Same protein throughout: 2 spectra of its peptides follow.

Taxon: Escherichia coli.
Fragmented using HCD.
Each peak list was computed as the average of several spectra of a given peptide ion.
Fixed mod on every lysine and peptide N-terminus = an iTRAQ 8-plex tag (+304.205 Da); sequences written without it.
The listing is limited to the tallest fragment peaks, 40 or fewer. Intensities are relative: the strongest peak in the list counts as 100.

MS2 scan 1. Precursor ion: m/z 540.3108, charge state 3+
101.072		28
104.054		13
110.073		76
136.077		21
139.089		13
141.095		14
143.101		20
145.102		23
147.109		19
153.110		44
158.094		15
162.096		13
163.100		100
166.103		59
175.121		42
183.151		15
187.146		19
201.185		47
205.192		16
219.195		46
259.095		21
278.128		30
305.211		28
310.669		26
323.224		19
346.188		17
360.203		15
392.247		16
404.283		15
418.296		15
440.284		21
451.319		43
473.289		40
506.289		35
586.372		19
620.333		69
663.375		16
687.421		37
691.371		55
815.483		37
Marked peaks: y1 = 175.121 | y3 = 360.203 | y4 = 473.289 | y5 = 586.372 | y6 = 687.421 | y7 = 815.483 | b1 = 392.247 | b2 = 506.289 | b3 = 620.333 | b4 = 691.371 | y1-NH3 = 158.094 | a4 = 663.375 | Imm-Q = 101.072 | intact tag = 305.211
Peptide: SNNALQTIINAR
Reliability: 99%
Alternative assignments: none in contention

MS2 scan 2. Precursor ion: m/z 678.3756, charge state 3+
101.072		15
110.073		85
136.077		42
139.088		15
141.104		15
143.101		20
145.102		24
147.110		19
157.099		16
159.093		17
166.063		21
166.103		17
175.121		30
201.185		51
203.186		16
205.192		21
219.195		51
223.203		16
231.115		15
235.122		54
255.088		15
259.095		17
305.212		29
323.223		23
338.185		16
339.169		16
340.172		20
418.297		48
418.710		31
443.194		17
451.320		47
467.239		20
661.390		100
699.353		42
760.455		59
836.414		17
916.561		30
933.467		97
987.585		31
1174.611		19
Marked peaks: y1 = 175.121 | y5 = 699.353 | y6 = 836.414 | y6(2+) = 418.710 | y7 = 933.467 | y7(2+) = 467.239 | y10 = 1174.611 | b1 = 418.297 | b4 = 661.390 | b5 = 760.455 | b8 = 987.585 | int VG = 157.099 | int PH = 235.122 | Imm-H = 110.073 | intact tag = 305.212
Peptide: LGADVVGAIPHFEFTR
Reliability: 99%
Alternative assignments: none in contention

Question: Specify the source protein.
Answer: Cytosine deaminase (codA, P25524).

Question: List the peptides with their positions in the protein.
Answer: SNNALQTIINAR (2-13), LGADVVGAIPHFEFTR (176-191).

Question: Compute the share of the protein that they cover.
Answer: Of 427 residues, they cover 28 (7%).